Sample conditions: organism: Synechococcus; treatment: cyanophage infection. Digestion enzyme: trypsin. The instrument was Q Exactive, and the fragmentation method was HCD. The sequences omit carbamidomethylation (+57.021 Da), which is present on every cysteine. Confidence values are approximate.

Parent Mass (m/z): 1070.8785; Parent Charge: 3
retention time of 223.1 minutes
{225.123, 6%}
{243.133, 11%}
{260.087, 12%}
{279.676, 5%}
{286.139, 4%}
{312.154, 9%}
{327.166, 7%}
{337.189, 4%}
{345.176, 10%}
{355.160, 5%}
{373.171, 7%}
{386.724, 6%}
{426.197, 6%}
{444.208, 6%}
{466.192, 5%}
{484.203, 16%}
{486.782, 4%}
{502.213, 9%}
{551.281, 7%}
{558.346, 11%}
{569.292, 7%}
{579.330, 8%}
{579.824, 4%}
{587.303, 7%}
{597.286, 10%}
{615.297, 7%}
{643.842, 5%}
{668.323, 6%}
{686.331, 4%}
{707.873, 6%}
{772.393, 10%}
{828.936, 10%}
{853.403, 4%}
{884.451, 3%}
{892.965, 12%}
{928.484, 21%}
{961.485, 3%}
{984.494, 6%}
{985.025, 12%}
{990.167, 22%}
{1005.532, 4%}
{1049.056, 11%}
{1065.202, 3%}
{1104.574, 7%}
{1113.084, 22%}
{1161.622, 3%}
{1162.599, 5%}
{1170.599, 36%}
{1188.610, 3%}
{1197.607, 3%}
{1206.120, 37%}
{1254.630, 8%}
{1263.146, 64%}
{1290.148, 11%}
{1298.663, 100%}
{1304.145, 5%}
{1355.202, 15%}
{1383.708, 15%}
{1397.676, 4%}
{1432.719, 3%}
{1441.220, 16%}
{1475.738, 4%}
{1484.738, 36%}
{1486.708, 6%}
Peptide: EISN[Deamidated]GIANADQQLAQLEQEGQTVVDQVRR
How sure: medium, 75%
Alternative assignments: another sequence or form - very low, 25%
Precursor neutral mass: 3209.614 Da
What each peak is: b2-H2O (225.123), b2 (243.133), int. SN[Deamidated]G (260.087), y4 2+ (279.676), int. N[Deamidated]GI (286.139), b3-H2O (312.154), y5 2+ (337.189), int. ISN[Deamidated]G (373.171), y6 2+ (386.724), b5-H2O (484.203), y8 2+ (486.782), b5 (502.213), y4 (558.346), a6 (587.303), b6-H2O (597.286), b6 (615.297), y11 2+ (643.842), b7-H2O (668.323), b7 (686.331), y12 2+ (707.873), y13 2+ (772.393), y14 2+ (828.936), b9-H2O (853.403), y15-NH3 2+ (884.451), y15 2+ (892.965), y16 2+ (928.484), y17 2+ (985.025), y27 3+ (990.167), y18 2+ (1049.056), prec-NH3 3+ (1065.202), y19-NH3 2+ (1104.574), y19 2+ (1113.084), y20 2+ (1170.599), y21-NH3 2+ (1197.607), y21 2+ (1206.120), y22-NH3 2+ (1254.630), y22 2+ (1263.146), y23-NH3 2+ (1290.148), y23 2+ (1298.663), y24 2+ (1355.202), y25 2+ (1383.708), y26-NH3 2+ (1432.719), y26 2+ (1441.220), y27-H2O 2+ (1475.738), y27 2+ (1484.738)